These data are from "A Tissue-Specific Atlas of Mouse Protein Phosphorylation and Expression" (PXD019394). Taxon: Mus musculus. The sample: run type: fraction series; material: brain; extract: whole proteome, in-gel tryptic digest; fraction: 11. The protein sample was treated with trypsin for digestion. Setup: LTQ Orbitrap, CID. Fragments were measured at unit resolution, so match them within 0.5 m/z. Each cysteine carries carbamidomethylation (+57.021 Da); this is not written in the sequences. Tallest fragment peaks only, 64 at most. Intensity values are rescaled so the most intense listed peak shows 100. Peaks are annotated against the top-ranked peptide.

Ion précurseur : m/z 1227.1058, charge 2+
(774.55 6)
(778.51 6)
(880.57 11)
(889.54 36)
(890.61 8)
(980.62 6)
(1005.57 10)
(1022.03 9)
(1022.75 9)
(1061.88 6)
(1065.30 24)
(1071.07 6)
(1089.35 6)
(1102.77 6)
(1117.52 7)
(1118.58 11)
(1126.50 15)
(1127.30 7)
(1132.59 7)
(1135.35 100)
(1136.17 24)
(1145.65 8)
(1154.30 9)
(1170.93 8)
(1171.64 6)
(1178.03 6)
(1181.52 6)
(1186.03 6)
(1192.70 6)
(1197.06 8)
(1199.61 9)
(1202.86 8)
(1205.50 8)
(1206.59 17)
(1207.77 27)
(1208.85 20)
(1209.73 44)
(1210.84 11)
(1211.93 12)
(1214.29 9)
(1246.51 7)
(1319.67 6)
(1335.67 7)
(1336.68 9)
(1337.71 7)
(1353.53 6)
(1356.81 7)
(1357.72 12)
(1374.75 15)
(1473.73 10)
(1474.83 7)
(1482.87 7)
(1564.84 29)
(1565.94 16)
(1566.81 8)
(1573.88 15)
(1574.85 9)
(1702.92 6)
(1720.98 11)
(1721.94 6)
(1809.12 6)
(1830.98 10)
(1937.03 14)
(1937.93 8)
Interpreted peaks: [(880.57, "y7"), (1132.59, "y9 +TE[+21.9819]"), (1246.51, "y10 +N"), (1374.75, "y11 +Q"), (1473.73, "y12 +V"), (1830.98, "y15 +EDL"), (1022.03, "y17++ +VL"), (1135.35, "y19++ +PE"), (980.62, "b9"), (1207.77, "b11 +VQ"), (1573.88, "b14 +NTE[+21.9819]"), (1720.98, "b15 +F"), (1937.03, "b17 +SE"), (1356.81, "y11-H2O"), (1357.72, "y11-NH3"), (1702.92, "b15-H2O"), (1208.85, "b11 M+1"), (1474.83, "y12 M+1"), (1574.85, "b14 M+1"), (1721.94, "b15 M+1"), (1937.93, "b17 M+1")]
Assignment: LAPEVLEDLVQNTEFSEQELK plus a sodium ion in place of a proton (+21.982 Da), site not determined [0.90]
From protein: Hippocalcin-like protein 4 (Hpcal4, Q8BGZ1)